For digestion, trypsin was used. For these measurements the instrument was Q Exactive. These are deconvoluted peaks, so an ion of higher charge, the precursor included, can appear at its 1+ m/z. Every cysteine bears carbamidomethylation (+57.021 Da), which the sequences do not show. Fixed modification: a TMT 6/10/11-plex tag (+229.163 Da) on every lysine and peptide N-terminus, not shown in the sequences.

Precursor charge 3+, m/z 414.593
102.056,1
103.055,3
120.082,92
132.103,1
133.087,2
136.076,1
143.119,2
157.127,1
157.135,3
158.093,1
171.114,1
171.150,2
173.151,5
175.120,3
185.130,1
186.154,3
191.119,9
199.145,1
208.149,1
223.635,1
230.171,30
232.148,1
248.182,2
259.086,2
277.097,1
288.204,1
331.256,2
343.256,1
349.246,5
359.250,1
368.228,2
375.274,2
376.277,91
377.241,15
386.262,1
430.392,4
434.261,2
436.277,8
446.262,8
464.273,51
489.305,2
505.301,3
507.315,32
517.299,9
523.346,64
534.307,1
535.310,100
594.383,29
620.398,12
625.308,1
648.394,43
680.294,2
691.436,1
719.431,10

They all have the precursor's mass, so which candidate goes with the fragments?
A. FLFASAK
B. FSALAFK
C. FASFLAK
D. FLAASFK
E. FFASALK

Select B (FSALAFK).

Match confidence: very strong
Identified fragments: y1+ = 376.277; y2+ = 523.346; y3+ = 594.383; b1+ = 377.241; b2+ = 464.273; b3+ = 535.310; b4+ = 648.394; b5+ = 719.431; y1-NH3+ = 359.250; b2-H2O+ = 446.262; b3-H2O+ = 517.299; a1+ = 349.246; a2+ = 436.277; a3+ = 507.315; a4+ = 620.398; a5+ = 691.436; int AL-CO = 157.135; int AL = 185.130; imm. F = 120.082; tag ion = 230.171